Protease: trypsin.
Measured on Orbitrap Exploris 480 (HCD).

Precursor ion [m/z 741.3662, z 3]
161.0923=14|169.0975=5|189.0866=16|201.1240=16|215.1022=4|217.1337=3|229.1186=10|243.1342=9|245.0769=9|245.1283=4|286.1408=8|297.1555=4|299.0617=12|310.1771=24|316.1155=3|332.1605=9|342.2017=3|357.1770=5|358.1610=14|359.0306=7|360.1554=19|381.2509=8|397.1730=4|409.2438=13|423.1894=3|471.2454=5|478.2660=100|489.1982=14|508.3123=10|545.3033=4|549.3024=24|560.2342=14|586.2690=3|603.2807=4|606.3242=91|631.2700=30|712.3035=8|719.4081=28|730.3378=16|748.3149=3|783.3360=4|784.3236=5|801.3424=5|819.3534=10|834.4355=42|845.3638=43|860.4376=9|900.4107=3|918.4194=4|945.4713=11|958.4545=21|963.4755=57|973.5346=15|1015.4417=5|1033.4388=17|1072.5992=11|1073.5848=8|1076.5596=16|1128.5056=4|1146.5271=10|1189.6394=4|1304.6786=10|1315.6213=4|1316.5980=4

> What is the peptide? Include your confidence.
STPFDEAAVDLLEDLGAPAYK
Probability: 99%

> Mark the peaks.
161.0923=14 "a2"|169.0975=5 "internal AP"|189.0866=16 "b2"|201.1240=16 "internal DL-CO"|215.1022=4 "internal VD"|217.1337=3 "internal PF-CO"|229.1186=10 "internal DL"|243.1342=9 "internal LE"|245.0769=9 "internal DE"|245.1283=4 "internal PF"|286.1408=8 "b3"|297.1555=4 "internal GAPA"|299.0617=12 "unassigned"|310.1771=24 "y2"|316.1155=3 "internal DEA"|332.1605=9 "internal PAY"|342.2017=3 "internal DLL"|357.1770=5 "internal AAVD"|358.1610=14 "internal LED"|359.0306=7 "unassigned"|360.1554=19 "internal PFD"|381.2509=8 "unassigned"|397.1730=4 "unassigned"|409.2438=13 "unassigned"|423.1894=3 "unassigned"|471.2454=5 "internal DLLE"|478.2660=100 "y4"|489.1982=14 "internal PFDE"|508.3123=10 "unassigned"|545.3033=4 "unassigned"|549.3024=24 "y5"|560.2342=14 "internal PFDEA"|586.2690=3 "unassigned"|603.2807=4 "unassigned"|606.3242=91 "y6"|631.2700=30 "internal PFDEAA"|712.3035=8 "unassigned"|719.4081=28 "y7"|730.3378=16 "unassigned"|748.3149=3 "b7"|783.3360=4 "unassigned"|784.3236=5 "unassigned"|801.3424=5 "b8-H2O"|819.3534=10 "b8"|834.4355=42 "y8"|845.3638=43 "unassigned"|860.4376=9 "unassigned"|900.4107=3 "b9-H2O"|918.4194=4 "b9"|945.4713=11 "y9-H2O"|958.4545=21 "unassigned"|963.4755=57 "y9"|973.5346=15 "unassigned"|1015.4417=5 "b10-H2O"|1033.4388=17 "b10"|1072.5992=11 "unassigned"|1073.5848=8 "unassigned"|1076.5596=16 "y10"|1128.5056=4 "unassigned"|1146.5271=10 "b11"|1189.6394=4 "y11"|1304.6786=10 "y12"|1315.6213=4 "unassigned"|1316.5980=4 "unassigned"

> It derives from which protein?
N-acetylneuraminate synthase (Pden_3556, A1B7Y2), residues 112 to 132.

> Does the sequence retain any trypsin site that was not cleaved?
No site was missed.